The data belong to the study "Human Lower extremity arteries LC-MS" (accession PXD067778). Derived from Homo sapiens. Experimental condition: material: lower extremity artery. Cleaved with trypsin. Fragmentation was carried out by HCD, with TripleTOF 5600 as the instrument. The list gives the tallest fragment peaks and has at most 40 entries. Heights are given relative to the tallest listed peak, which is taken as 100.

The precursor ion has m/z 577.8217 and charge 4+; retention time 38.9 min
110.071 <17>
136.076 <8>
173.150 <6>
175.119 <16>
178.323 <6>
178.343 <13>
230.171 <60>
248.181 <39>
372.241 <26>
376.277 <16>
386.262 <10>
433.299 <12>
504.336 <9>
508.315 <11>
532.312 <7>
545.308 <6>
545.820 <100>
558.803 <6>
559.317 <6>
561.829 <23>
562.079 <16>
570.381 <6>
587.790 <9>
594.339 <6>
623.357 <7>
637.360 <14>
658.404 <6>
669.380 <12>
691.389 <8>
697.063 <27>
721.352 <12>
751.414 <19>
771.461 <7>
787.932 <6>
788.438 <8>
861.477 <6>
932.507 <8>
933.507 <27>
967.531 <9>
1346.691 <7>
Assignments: 230.171 intact tag | 561.829 prec-CH4SO++++ | 751.414 b9++ | 562.079 prec-CH4SO++++ isotope | 175.119 y1 | 637.360 b7++ | 508.315 b5++
ID: (tmt)-IAEK(tmt)DEEIDQM(ox)K(tmt)R, probable
Mods: a TMT 6/10/11-plex tag on the N-terminus, a TMT 6/10/11-plex tag on K4, oxidation on M11 and a TMT 6/10/11-plex tag on K12 | Elemental formula: C90[13C]12H173N22[15N]3O32S | Monoisotopic mass: 2307.2713 Da | Error: -5.9 ppm | Share of listed intensity explained: 26% | Bonds covered: 4 of 12 | Taxon: Homo sapiens | Neutral mass: 2307.258 Da | Order not shown by the fragments: I1-D5, I8-D9, Q10-K12